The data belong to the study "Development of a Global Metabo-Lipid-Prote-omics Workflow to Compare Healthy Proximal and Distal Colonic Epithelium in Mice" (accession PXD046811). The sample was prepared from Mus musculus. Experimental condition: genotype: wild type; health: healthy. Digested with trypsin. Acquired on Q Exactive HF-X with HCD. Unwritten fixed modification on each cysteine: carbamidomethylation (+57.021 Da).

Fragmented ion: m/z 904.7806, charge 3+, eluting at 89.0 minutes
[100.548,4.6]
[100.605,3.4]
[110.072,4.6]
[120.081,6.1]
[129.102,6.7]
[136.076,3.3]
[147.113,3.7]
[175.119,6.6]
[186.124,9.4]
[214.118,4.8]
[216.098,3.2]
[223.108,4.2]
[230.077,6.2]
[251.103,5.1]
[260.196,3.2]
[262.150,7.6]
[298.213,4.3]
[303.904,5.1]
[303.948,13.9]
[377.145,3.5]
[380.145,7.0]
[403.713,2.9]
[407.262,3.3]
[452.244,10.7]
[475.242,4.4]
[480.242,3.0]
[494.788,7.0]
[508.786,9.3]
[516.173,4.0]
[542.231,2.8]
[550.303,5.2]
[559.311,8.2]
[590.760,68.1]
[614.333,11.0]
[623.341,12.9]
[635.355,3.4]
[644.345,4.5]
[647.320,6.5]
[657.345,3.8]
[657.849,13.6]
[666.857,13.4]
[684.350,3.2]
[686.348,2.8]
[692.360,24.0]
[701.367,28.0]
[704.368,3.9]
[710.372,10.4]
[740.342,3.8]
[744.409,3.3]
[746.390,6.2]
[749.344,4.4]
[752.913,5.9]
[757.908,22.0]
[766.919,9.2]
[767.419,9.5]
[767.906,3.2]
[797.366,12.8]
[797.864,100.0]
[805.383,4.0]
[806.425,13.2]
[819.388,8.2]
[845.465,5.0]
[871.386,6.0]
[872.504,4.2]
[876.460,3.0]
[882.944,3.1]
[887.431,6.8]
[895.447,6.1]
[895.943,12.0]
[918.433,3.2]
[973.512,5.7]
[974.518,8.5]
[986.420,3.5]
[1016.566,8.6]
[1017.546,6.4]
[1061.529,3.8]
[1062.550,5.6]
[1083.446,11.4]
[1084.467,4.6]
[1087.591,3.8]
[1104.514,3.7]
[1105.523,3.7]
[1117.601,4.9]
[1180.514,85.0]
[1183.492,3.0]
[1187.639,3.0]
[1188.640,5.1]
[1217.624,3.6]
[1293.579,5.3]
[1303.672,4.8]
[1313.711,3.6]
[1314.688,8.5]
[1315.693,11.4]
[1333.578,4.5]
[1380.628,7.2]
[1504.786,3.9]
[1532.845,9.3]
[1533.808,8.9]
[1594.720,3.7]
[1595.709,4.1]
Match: HLRLDGNPLTQSSLPPDMYECLR
Match confidence: 99%
Modifications: only the fixed ones
Chemical formula: C116H186N34O37S2
Calculated monoisotopic mass: 2711.3160 Da
Mass error: +1.5 ppm
Explained intensity: 49%
Bonds covered: 14 of 22
Observed mass: 2711.320 Da
What each peak is: 175.119: y1 +R | 740.342: y5 | 871.386: y6 +M | 986.420: y7 +D | 1083.446: y8 +P | 542.231: y8 2+ | 1180.514: y9 +P | 590.760: y9 2+ | 1293.579: y10 +L | 1380.628: y11 +S | 1595.709: y13 +QS | 635.355: b5 | 806.425: b7 +GN | 403.713: b7 2+ | 452.244: b8 2+ +P | 1016.566: b9 +L | 508.786: b9 2+ | 1117.601: b10 +T | 559.311: b10 2+ | 623.341: b11 2+ +Q | 666.857: b12 2+ +S | 710.372: b13 2+ +S | 1532.845: b14 +L | 766.919: b14 2+ | 550.303: b10-H2O 2+ | 614.333: b11-H2O 2+ | 1314.688: b12-H2O | 1315.693: b12-NH3 | 657.849: b12-H2O 2+ | 701.367: b13-H2O 2+ | 757.908: b14-H2O 2+ | 216.098: int(QS) | 110.072: imm(H) | 136.076: imm(Y) | 767.419: b14 2+ 13C